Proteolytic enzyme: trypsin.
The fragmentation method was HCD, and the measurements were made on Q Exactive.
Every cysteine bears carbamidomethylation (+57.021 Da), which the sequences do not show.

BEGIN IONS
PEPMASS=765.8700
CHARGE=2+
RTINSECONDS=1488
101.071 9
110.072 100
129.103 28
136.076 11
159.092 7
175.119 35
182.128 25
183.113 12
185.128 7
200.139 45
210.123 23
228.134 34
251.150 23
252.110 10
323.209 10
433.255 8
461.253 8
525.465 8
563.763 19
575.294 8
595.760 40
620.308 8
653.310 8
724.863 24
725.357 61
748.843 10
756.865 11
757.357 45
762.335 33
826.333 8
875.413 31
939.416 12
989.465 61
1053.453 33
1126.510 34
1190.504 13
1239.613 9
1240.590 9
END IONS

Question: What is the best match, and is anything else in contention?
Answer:
1) QVLHNLSM(ox)WCAR - secure

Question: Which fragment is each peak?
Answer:
y1+ 175.119
y6+ 826.333
y7+ 939.416
y8+ 1053.453
y9++ 595.760
b2+ 228.134
y6-CH4SO+ 762.335
y7-CH4SO+ 875.413
y8-CH4SO+ 989.465
y9-CH4SO++ 563.763
b2-H2O+ 210.123
b3-H2O+ 323.209
b4-NH3+ 461.253
b5-NH3+ 575.294
a1+ 101.071
a2+ 200.139
p-H2O++ 756.865
p-NH3++ 757.357
int LH 251.150
int HN 252.110
H immonium 110.072
W immonium 159.092

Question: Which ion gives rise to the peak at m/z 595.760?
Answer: The annotation at m/z 595.760 is y9++, which stands for the last 9 residues (HNLSMWCAR), charge 2+.

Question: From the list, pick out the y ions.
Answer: y1, y6, y7, y8 and y9.

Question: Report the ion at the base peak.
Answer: Peak at m/z 110.072, assigned H immonium: the immonium ion of histidine.